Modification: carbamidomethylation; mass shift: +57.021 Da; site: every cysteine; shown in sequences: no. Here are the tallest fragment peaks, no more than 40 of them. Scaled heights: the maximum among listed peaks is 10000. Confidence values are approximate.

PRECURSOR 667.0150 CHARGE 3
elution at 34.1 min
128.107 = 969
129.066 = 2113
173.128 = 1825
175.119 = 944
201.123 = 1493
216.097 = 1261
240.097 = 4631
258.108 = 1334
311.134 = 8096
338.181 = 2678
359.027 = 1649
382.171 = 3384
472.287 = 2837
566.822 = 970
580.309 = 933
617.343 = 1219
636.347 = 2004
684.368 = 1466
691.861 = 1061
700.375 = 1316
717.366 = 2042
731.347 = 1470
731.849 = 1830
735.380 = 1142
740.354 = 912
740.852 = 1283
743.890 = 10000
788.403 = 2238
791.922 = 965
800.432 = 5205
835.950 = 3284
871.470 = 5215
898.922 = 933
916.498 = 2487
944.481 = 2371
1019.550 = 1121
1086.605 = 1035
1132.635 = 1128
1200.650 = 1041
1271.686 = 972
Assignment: EQAALSQANGIKAHLEYR, probability 99%
Elemental formula: C86H139N27O28; Calculated mass: 1998.0283 Da; Matched intensity: 75%; Backbone bonds with an ion: 14 of 17; Neutral mass: 1998.023 Da; Residues the ladder does not order: E1-Q2, G10-I11, L15-E16
Assignments:
- 175.119: y1+
- 338.181: y2+
- 580.309: y4+
- 717.366: y5+
- 788.403: y6+
- 916.498: y7+
- 1086.605: y9+
- 1200.650: y10+
- 1271.686: y11+
- 636.347: y11++
- 700.375: y12++
- 743.890: y13++
- 800.432: y14++
- 835.950: y15++
- 871.470: y16++
- 258.108: b2+
- 691.861: y12-NH3++
- 735.380: y13-NH3++
- 791.922: y14-NH3++
- 240.097: b2-H2O+
- 311.134: b3-H2O+
- 382.171: b4-H2O+
- 173.128: internal LS-CO
- 201.123: internal LS
- 216.097: internal SQ

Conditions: Biological source: Homo sapiens. enzyme=trypsin. Peptide fragmentation: HCD.